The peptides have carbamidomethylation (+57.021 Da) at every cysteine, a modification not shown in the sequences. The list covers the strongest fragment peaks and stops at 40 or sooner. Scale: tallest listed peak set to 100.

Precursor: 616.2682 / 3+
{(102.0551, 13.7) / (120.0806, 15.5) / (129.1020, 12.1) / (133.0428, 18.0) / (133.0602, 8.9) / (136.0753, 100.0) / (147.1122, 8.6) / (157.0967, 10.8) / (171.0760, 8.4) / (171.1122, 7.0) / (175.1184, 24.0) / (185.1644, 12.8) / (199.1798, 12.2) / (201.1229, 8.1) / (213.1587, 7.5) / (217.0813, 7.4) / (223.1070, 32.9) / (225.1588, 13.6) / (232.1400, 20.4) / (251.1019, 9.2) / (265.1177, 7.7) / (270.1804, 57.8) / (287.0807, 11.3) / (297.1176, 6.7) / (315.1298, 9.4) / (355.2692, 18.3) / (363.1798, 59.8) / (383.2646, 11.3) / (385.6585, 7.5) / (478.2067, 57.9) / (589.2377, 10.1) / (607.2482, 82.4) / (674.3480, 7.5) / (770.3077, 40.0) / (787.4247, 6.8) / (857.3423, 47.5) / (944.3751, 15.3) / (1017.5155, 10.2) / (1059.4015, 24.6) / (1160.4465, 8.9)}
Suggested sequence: VGLIGSCTN(deam)SSYEDMGR
Confidence in the match: confident
Formula: C74H119N21O30S2
Calculated monoisotopic mass: 1845.7873 Da
Explained intensity: 82%
Backbone bonds with an ion: 13 of 16
From protein: Aconitate hydratase, mitochondrial (ACO2, Q99798)
Residues whose order the peaks leave open: V1-G2, G5-C7
Fragment annotation:
102.0551	E immonium
129.1020	a(2)
133.0428	C(cam) immonium
136.0753	Y immonium
157.0967	b(2)
171.1122	internal GL
175.1184	y(1)
217.0813	internal TN(deam)
223.1070	internal SY-28
232.1400	y(2)
251.1019	internal SY
270.1804	b(3)
355.2692	a(4)
363.1798	y(3)
383.2646	b(4)
385.6585	y(6)^2+
478.2067	y(4)
589.2377	y(5)-18
607.2482	y(5)
770.3077	y(6)
857.3423	y(7)
944.3751	y(8)
1059.4015	y(9)
1160.4465	y(10)

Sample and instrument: Sample from Homo sapiens. Recorded for this sample: material: colorectal tissue, microdissected cells (FFPE); clinical group: adenoma. The digestion used trypsin. Acquired with HCD fragmentation.